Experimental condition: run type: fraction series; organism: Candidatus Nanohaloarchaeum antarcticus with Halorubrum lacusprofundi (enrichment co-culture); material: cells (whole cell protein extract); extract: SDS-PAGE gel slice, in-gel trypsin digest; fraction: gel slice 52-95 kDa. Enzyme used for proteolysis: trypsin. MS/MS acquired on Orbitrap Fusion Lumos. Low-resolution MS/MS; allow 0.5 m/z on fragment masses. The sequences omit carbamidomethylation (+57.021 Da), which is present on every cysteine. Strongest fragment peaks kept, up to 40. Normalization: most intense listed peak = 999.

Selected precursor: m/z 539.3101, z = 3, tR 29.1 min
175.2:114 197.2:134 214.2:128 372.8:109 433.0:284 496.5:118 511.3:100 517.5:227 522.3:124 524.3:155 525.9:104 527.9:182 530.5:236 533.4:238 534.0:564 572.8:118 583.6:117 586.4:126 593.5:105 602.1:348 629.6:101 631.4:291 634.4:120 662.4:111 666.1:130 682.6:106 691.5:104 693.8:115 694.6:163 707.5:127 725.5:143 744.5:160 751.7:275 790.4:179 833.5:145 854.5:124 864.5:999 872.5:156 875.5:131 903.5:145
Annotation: {"y1": 175.2, "y6 2+": 372.8, "b5": 511.3, "y4": 517.5, "precursor-H2O 3+": 533.4, "y10 2+": 602.1, "y5": 631.4, "y11 2+": 666.1, "b7": 725.5, "y6": 744.5, "b8-H2O": 854.5, "b8": 872.5}
Best hit: EGVKPTLFINKVDR 0.99
Modifications: none; Molecular formula: C73H122N20O21; Theoretical neutral mass: 1614.9093 Da; Mass error: -0.5 ppm; Explained intensity: 29%; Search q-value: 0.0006; Neutral mass: 1614.908 Da